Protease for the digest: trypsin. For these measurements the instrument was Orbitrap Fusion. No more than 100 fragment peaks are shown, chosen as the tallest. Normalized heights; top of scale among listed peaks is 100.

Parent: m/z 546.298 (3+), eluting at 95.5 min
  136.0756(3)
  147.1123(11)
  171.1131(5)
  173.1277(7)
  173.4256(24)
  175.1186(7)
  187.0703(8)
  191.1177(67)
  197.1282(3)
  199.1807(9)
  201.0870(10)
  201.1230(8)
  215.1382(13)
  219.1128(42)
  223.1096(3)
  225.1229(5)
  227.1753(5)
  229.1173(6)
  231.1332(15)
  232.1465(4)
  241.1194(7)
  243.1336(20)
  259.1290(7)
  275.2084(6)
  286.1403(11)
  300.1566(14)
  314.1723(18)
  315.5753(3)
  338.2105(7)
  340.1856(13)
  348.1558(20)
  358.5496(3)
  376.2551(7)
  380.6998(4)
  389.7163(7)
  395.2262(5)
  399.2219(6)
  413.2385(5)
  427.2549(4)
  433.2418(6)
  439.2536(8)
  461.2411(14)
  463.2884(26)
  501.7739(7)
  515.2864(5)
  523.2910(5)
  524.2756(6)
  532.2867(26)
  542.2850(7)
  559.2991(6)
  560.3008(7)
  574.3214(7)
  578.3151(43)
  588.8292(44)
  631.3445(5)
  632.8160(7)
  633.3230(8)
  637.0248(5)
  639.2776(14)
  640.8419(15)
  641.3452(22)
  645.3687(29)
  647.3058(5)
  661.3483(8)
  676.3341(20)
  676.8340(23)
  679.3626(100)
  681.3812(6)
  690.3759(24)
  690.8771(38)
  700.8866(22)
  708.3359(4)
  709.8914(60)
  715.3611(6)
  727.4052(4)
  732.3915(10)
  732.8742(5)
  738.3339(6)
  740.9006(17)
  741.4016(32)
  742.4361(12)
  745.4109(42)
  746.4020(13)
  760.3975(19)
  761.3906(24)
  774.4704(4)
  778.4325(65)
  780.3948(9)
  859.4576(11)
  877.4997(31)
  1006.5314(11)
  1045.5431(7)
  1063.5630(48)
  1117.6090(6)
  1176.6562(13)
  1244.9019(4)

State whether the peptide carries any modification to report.
Yes, namely formylation on S11.

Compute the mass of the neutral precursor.
The neutral mass is 1635.872 Da, from (m/z − 1.00728) × 3.

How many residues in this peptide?
15 amino acid residues.

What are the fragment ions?
147.11 -> y(1) | 171.11 -> internal LG | 173.13 -> internal VT-28 | 187.07 -> internal GE | 191.12 -> a(2) | 199.18 -> internal LL-28 | 201.09 -> internal AE | 201.12 -> internal VT | 215.14 -> internal EL-28 | 219.11 -> b(2) | 225.12 -> internal EL-18 | 227.18 -> internal LL | 229.12 -> internal EV | 232.15 -> y(4)^2 | 243.13 -> internal EL | 275.21 -> y(2) | 286.14 -> internal GEV | 300.16 -> internal LGE | 314.17 -> internal AEL | 340.19 -> y(6)^2 | 348.16 -> b(3) | 376.26 -> y(3) | 389.72 -> y(7)^2 | 399.22 -> internal LGEV | 413.24 -> internal ELLG | 427.25 -> internal AELL | 433.24 -> a(4) | 439.25 -> y(8)^2 | 461.24 -> b(4) | 463.29 -> y(4) | 532.29 -> y(10)^2 | 560.30 -> y(5)-18 | 574.32 -> b(5) | 578.32 -> y(5) | 588.83 -> y(11)^2 | 631.34 -> b(6) | 645.37 -> y(12)^2 | 661.35 -> y(6)-18 | 679.36 -> y(6) | 700.89 -> y(13)-18^2 | 709.89 -> y(13)^2 | 745.41 -> y(14)^2 | 778.43 -> y(7) | 859.46 -> b(8) | 877.50 -> y(8) | 1045.54 -> y(10)-18 | 1063.56 -> y(10) | 1176.66 -> y(11)

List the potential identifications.
FAELLGEVVTS(fo)STKK
Probability correct: 90%

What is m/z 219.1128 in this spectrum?
m/z 219.1128 is assigned as b(2), that is, the first 2 residues (FA), charge 1+.

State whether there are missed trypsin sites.
After K14; 1 in total.

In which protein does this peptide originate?
NADH peroxidase (ABID13_001889, A0A3E2VDV0, Enterocloster citroniae), residues 109 to 123; it is shared, with other genes numbering 5.